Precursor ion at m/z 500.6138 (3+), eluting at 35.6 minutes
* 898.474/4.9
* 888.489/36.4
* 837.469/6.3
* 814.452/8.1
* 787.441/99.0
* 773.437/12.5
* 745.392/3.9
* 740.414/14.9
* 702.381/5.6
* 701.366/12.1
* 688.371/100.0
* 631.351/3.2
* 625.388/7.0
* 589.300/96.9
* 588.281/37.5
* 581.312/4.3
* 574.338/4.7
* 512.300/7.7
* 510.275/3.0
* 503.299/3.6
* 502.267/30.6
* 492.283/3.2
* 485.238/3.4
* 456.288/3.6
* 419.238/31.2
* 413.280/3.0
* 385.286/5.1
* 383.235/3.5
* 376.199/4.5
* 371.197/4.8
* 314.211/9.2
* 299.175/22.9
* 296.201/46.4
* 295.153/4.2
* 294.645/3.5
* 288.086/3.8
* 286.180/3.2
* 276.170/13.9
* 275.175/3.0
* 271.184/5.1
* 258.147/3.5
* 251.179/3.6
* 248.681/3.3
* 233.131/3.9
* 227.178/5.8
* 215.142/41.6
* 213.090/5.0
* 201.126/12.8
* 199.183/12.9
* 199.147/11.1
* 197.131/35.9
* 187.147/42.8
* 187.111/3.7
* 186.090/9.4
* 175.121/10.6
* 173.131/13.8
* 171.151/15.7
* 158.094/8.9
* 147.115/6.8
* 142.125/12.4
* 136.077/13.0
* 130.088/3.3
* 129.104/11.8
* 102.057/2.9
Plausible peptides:
- IKDVIGENNELQK [0.90]
Calculated monoisotopic mass: 1498.7991 Da | Backbone bonds with an ion: 5 of 12 | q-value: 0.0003
Annotated peaks:
102.057: imm(E)
129.104: y1-H2O
130.088: y1-NH3
147.115: y1
258.147: y2-NH3
275.175: y2
456.288: b4
631.351: y5
745.392: y6
Another precursor seems to contribute: NALIPDNSR, charge 2, m/z 500.27; its peaks: y1 175.121, b2 186.090, b3 299.175, y3 376.199, y5 588.281, y6 701.366, y7 814.452

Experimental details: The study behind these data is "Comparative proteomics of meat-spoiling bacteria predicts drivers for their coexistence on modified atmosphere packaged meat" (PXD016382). Sample conditions: material: bacterial cells; medium: meat simulation medium; time: exponential growth phase. Proteins were proteolysed with trypsin. Precursors were fragmented using HCD; instrument: Q Exactive HF-X.